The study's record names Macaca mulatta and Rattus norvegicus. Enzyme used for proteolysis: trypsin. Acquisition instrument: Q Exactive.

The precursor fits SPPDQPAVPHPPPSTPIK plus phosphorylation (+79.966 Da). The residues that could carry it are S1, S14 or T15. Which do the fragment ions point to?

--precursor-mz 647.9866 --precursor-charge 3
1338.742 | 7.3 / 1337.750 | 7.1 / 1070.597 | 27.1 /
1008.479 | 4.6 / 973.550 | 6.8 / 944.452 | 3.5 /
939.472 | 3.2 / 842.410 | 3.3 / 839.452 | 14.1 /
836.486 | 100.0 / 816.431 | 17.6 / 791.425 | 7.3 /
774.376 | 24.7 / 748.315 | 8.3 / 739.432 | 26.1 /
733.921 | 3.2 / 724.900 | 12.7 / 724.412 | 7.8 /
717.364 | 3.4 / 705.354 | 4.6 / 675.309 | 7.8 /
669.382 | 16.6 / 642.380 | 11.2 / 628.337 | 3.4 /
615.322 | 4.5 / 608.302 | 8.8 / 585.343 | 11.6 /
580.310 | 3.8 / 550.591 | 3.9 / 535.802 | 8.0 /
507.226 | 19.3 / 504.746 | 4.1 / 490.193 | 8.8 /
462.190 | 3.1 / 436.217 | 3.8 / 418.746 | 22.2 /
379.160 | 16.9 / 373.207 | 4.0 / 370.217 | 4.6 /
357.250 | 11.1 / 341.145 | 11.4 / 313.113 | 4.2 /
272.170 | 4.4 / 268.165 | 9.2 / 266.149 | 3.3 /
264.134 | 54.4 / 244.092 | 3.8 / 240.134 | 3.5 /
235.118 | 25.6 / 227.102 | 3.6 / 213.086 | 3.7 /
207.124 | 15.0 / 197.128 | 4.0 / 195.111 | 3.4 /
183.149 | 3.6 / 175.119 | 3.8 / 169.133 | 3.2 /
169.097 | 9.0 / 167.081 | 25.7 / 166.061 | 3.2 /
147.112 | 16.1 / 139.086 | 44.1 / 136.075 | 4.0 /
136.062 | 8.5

So it is S1: S(ph)PPDQPAVPHPPPSTPIK. Compatible with y7 at 739.432, y8 at 836.486 and y10 at 1070.597: S1. Not compatible: S14. The assignment to S1 agrees with y7 at 739.432, y8 at 836.486 and y10 at 1070.597, while the assignment to T15 does not.

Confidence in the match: 0.99
Peak annotations: 147.112 -> y1, 167.081 -> b2-H3PO4, 169.097 -> internal PA, 169.133 -> internal VP-CO, 195.111 -> internal PP, 197.128 -> internal VP, 207.124 -> internal PH-CO, 213.086 -> internal PD, 235.118 -> internal PH, 244.092 -> internal DQ, 264.134 -> b3-H3PO4, 268.165 -> internal PAV, 341.145 -> internal PDQ, 357.250 -> y3, 370.217 -> y7²⁺, 379.160 -> b4-H3PO4, 418.746 -> y8²⁺, 504.746 -> b10-H3PO4²⁺, 535.802 -> y10²⁺, 608.302 -> internal PDQPAV, 615.322 -> parent-H3PO4³⁺, 642.380 -> y6, 669.382 -> y13²⁺, 675.309 -> b7-H3PO4, 724.412 -> y14-H2O²⁺, 724.900 -> y14-NH3²⁺, 739.432 -> y7, 774.376 -> b8-H3PO4, 836.486 -> y8, 839.452 -> y16²⁺, 973.550 -> y9, 1008.479 -> b10-H3PO4, 1070.597 -> y10, 1337.750 -> y13, 1338.742 -> y13 iso1